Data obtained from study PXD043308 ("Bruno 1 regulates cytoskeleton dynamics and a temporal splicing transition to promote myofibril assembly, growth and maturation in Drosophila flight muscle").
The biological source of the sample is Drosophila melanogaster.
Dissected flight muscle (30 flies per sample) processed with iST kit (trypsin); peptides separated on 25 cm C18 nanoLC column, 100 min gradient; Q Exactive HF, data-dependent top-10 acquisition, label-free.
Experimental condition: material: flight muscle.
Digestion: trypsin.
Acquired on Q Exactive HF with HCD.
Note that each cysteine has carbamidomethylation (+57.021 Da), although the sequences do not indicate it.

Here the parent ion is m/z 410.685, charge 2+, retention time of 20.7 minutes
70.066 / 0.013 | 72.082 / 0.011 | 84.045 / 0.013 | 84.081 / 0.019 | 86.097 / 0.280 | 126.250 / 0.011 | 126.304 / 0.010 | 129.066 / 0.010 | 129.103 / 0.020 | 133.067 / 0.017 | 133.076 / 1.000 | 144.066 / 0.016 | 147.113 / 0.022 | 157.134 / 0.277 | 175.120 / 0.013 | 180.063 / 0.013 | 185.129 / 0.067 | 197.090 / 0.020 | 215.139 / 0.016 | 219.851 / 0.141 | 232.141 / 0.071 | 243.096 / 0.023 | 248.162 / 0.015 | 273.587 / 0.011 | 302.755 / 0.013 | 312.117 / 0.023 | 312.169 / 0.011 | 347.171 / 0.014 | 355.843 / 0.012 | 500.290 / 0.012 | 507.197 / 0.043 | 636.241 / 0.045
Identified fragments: 175.120 (y1) | 232.141 (y2) | 347.171 (y3) | 507.197 (y4) | 636.241 (y5) | 185.129 (b2) | 157.134 (a2) | 84.045 (imm(E-H2O)) | 86.097 (imm(L/I))
Proposed peptides: {"ALECDGR": "secure"}
Modified residues: only the fixed ones
Formula: C31H53N11O13S
Calculated monoisotopic mass: 819.3545 Da
Matched intensity: 36%
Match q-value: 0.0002
Neutral mass: 819.355 Da
Residues the ladder does not order: A1-L2